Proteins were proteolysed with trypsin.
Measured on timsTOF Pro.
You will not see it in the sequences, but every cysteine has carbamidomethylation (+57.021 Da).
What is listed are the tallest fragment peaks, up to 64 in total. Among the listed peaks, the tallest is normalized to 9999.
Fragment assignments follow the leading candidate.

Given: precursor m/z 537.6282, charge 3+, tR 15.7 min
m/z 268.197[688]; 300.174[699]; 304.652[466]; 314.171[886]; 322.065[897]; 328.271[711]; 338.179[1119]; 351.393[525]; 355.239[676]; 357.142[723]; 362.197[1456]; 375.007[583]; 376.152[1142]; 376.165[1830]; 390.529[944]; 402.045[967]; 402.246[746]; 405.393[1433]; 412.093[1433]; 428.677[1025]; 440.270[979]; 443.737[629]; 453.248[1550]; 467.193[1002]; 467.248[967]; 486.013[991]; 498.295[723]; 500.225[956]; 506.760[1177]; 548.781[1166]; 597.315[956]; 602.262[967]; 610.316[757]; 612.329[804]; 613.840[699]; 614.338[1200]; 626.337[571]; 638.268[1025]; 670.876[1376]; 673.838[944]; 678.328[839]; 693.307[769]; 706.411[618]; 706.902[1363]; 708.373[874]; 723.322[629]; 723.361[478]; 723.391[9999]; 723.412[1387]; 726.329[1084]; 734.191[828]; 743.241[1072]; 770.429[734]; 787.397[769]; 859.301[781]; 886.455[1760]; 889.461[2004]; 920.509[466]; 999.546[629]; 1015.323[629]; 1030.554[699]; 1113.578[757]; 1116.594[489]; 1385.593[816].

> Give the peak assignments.
314.17 (internal-EAI); 362.20 (y6++); 440.27 (y3); 443.74 (y7++); 498.30 (b5); 548.78 (y9-NH3++); 612.33 (b6); 613.84 (y10++); 626.34 (y5); 723.39 (y6); 770.43 (y13++); 886.46 (y7); 999.55 (y8); 1113.58 (y9)

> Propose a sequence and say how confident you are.
AEAILNIYPEGHKR (confident)

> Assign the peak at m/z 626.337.
It is y5 at m/z 626.337: the last 5 residues (EGHKR), charge 1+.